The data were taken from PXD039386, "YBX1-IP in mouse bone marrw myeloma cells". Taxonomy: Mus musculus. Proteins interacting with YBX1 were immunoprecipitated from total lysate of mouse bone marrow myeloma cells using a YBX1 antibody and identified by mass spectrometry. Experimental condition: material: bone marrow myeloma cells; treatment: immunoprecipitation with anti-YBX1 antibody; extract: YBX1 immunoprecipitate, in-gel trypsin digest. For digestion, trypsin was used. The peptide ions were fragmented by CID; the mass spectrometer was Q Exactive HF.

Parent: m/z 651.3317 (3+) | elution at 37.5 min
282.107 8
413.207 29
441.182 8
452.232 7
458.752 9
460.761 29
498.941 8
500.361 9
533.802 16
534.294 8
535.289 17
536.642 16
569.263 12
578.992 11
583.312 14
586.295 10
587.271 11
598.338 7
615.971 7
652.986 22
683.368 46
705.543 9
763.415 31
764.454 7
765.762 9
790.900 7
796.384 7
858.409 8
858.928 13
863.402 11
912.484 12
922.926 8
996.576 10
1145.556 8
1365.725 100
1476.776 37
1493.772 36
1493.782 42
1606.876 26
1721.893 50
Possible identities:
1. ETDLQE(cam)LFRPFGSISR (prob. 40%)
Peak annotations:
y9²⁺: 533.802
b5-H2O: 569.263
b9-H2O²⁺: 586.295
b5: 587.271
y11²⁺: 683.368
y7: 763.415
y11: 1365.725
y12-NH3: 1476.776
y12: 1493.782
y13: 1606.876
y14: 1721.893